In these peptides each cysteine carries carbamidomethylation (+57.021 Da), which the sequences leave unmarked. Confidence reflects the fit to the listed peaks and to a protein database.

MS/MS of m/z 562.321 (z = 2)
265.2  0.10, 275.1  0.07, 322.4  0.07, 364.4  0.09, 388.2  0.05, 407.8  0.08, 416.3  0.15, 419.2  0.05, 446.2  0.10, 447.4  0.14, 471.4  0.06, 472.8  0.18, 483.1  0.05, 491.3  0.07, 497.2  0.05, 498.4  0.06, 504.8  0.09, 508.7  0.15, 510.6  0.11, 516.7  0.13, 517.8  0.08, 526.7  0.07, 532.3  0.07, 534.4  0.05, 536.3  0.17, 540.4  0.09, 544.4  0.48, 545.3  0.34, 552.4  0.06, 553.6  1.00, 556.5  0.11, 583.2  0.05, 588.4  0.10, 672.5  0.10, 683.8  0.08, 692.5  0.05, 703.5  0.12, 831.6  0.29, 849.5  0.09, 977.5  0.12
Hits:
#1 YLK(ox)DVTLQK 0.98
Molecular formula: C51H86N12O16
Monoisotopic mass: 1122.6285 Da
Intensity explained: 33%
Cleavages seen: 5 of 8
From protein: Large ribosomal subunit protein uL22 (RPL17, P18621)
Peak labels:
553.6  p-H2O 2+
536.3  b4
703.5  y6
977.5  b8
588.4  y5
849.5  b7
275.1  y2
471.4  y4-H2O
388.2  y3

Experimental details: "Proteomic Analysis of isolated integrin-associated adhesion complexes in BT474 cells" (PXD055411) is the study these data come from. Species: Homo sapiens. Experimental condition: strain: BT474; material: isolated integrin-associated adhesion complexes. Which instrument? LTQ FT. Fragments were measured at unit resolution, so match them within 0.5 m/z.